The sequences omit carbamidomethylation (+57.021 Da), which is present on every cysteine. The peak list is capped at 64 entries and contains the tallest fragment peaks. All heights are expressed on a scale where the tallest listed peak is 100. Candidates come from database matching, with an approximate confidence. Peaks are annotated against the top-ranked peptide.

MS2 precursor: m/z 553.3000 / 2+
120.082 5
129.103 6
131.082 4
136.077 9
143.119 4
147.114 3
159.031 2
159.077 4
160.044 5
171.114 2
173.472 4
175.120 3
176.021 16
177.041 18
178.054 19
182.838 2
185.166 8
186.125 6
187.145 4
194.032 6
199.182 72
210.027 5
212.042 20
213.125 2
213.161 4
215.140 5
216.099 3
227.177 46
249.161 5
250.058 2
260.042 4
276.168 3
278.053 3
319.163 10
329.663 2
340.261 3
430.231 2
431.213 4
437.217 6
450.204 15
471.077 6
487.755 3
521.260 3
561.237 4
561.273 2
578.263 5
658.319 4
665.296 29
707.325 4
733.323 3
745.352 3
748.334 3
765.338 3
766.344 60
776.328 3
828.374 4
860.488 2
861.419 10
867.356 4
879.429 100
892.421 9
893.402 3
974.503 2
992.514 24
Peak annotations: y1 +K 147.114, y3 +GD 319.163, y4 +M 450.204, y5 +Q 578.263, y6 +S 665.296, y7 +T 766.344, y8 +L 879.429, y9 +L 992.514, b2 +IL 227.177, b3 +L 340.261, y1-H2O 129.103, y5-NH3 561.237, y7-H2O 748.334, y8-H2O 861.419, y8-H2O^2+ 431.213, y9-H2O 974.503, y9-H2O^2+ 487.755, a2 199.182, int(LT-CO) 187.145, int(LT) 215.140, int(SQ) 216.099, int(LTSQ) 430.231
Proposed peptide: ILLTSQMGDK 99%
Monoisotopic mass: 1104.5849 Da; Precursor mass error: +0.5 ppm; Matched intensity: 65%; Bonds covered: 8 of 9; Taxon: Kuenenia stuttgartiensis; Residues the ladder does not order: G8-D9

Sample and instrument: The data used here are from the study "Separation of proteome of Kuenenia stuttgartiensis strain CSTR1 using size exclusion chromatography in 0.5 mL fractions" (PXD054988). The analysed material came from Candidatus Kuenenia stuttgartensis. Sample conditions: run type: fraction series; strain: CSTR1; material: cell extract; extract: size exclusion fraction F17 (0.5 mL); fraction: F17. Protease: trypsin. Instrument: Orbitrap Fusion; fragmentation: HCD.